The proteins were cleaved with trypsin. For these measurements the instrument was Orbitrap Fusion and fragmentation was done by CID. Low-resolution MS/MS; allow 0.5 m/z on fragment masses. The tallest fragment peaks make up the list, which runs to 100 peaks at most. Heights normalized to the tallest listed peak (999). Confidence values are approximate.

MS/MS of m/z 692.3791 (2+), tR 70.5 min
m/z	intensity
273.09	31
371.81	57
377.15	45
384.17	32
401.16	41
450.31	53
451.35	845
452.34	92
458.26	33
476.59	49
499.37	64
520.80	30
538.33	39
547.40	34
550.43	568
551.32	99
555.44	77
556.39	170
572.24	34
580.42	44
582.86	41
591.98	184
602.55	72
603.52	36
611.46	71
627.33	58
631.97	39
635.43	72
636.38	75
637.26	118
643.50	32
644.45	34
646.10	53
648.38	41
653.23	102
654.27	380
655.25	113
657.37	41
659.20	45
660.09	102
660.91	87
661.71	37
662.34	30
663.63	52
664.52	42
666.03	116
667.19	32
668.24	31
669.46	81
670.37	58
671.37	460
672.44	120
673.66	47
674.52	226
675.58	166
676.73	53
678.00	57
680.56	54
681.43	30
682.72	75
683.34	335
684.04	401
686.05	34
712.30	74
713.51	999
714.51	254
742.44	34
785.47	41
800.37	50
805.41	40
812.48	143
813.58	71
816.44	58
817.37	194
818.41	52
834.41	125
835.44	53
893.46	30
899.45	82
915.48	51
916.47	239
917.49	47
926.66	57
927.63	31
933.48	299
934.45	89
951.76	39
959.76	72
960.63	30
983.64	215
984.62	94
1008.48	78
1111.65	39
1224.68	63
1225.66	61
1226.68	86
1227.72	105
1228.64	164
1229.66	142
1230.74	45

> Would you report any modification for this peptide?
Yes. Mods: a TMTpro tag on K10.

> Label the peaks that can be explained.
y1 +K(+304.21) = 451.35, y2 +V = 550.43, y3 +Y = 713.51, y4 +V = 812.48, y5 +N = 926.66, y6 +G = 983.64, y7 +Q = 1111.65, y7++ = 556.39, y8++ +A = 591.98, b3 +NSA = 273.09, b4 +Q = 401.16, b5 +G = 458.26, b6 +N = 572.24, b7 +V = 671.37, b8 +Y = 834.41, b9 +V = 933.48, b4-NH3 = 384.17, b7-H2O = 653.23, b7-NH3 = 654.27, b8-H2O = 816.44, b8-NH3 = 817.37, b9-H2O = 915.48, b9-NH3 = 916.47, prec-H2O++ = 683.34, y1 13C = 452.34, y2 13C = 551.32, b7-NH3 13C = 655.25, b7 13C = 672.44, y3 13C = 714.51, y4 13C = 813.58, b8-NH3 13C = 818.41, b8 13C = 835.44, b9-NH3 13C = 917.49, y5 13C = 927.63, b9 13C = 934.45, y6 13C = 984.62

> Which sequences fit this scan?
NSAQGNVYVK(+304.21)
Reliability: 99%